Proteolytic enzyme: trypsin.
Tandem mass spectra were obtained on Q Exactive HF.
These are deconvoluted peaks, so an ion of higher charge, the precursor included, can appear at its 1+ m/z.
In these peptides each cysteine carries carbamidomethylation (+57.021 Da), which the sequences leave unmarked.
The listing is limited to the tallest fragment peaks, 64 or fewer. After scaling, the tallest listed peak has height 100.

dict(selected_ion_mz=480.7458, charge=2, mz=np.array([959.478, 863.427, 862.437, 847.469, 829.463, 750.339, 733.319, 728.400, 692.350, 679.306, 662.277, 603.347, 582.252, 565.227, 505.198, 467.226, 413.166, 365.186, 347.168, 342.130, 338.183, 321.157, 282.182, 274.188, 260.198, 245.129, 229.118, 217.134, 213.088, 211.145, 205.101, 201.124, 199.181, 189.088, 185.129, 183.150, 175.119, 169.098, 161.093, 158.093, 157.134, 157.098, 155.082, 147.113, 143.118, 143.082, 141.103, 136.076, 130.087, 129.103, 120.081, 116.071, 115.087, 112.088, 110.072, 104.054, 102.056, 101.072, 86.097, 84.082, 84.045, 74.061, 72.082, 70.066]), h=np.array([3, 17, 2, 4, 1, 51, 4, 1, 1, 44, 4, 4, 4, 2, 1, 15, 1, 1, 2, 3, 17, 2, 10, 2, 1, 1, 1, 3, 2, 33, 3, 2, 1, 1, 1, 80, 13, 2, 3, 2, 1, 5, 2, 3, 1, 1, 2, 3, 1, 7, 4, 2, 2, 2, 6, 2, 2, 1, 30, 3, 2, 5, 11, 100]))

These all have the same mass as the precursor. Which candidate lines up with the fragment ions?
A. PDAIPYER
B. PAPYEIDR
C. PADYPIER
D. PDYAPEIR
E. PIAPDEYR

PIAPDEYR (E).

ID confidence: 90%
Fragment ions:
imm. P 70.066
imm. E-H2O 84.045
imm. L/I 86.097
imm. E 102.056
imm. R-NH3 112.088
imm. Y 136.076
AP-CO internal 141.103
IA-CO internal 157.134
y1-NH3 158.093
AP internal 169.098
y1 175.119
a2 183.150
IA internal 185.129
b2 211.145
PD internal 213.088
b3 282.182
y2-NH3 321.157
y2 338.183
PDE internal 342.130
APDE internal 413.166
y3 467.226
y4-NH3 565.227
y4 582.252
y5-NH3 662.277
y5 679.306
y6-NH3 733.319
y6 750.339
y7 863.427